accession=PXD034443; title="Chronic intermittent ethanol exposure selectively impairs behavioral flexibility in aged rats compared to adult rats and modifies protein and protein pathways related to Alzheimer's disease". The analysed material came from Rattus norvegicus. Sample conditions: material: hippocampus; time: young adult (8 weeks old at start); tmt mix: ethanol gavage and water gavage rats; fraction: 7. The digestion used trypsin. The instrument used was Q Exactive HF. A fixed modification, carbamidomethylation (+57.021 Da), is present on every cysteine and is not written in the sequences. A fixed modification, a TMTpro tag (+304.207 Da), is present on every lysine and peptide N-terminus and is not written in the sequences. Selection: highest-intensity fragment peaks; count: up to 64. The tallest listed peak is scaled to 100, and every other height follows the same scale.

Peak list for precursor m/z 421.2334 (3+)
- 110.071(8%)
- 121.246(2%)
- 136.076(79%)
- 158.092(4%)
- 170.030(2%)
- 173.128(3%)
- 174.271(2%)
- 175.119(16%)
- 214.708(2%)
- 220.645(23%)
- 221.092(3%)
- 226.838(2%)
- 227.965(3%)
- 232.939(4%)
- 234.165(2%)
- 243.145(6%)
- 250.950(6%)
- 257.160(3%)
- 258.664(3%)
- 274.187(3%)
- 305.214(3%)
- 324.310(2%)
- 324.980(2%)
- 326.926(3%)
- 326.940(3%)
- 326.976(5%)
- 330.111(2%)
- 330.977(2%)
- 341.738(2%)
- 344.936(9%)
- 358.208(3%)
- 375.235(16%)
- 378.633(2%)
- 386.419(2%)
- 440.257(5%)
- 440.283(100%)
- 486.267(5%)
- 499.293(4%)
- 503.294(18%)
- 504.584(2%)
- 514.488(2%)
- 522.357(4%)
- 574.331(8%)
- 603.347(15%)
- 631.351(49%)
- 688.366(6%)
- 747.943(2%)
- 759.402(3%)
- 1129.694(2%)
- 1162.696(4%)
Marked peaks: y_1 +R (175.119); y_2 +V (274.187); y_3 +T (375.235); y_4 +Q (503.294); y_5 +A (574.331); b_3 +YYG (688.366); b_4 +A (759.402); y_1-NH3 (158.092); y_2-NH3 (257.160); y_3-NH3 (358.208); y_4-NH3 (486.267); y_4-H2O++ (243.145); a_1 (440.283); a_2 (603.347); precursor++ (631.351); int YG (221.092); imm Y (136.076); tag ion (305.214)
Leading candidate: YYGAQTVR (99%)
Monoisotopic mass: 1260.6787 Da
Mass error: -0.3 ppm
Share of listed intensity explained: 73%
Cleavages seen: 5 of 7
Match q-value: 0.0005
Protein: Fumarate hydratase, mitochondrial (Fh, P14408)
Position in protein: 64-71
Species: Rattus norvegicus
Observed mass: 1260.678 Da
Residues the ladder does not order: Y1-G3